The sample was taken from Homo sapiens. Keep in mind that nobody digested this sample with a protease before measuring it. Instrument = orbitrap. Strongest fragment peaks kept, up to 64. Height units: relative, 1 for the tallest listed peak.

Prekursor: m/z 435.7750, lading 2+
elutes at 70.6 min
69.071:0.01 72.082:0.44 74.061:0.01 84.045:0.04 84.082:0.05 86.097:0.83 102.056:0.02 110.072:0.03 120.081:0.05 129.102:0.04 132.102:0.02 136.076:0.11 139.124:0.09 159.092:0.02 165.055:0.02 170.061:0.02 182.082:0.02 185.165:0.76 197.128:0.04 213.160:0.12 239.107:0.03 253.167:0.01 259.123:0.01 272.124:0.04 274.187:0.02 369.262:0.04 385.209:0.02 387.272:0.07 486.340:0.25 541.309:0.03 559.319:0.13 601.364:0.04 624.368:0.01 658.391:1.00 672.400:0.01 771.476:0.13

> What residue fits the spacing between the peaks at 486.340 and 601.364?
The gap amounts to 115.024; the matching residue is aspartate (D) at residue mass 115.027.

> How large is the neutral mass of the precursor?
869.535 Da; that is (m/z − 1.00728) times 2.

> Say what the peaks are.
274.187 y2, 387.272 y3, 486.340 y4, 601.364 y5, 658.391 y6, 771.476 y7, 213.160 b2, 385.209 b4, 369.262 y3-H2O, 185.165 a2, 272.124 internal GDV, 72.082 Imm-V, 86.097 Imm-L/I

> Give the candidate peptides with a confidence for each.
VIGDVIRV
Match probability: 0.99

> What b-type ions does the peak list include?
b2 and b4.

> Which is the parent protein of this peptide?
Nucleolar RNA helicase 2 (DDX21, Q9NR30), residues 426 to 433.

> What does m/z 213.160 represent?
The peak at m/z 213.160 comes from b2, that is, the first 2 residues (VI), charge 1+.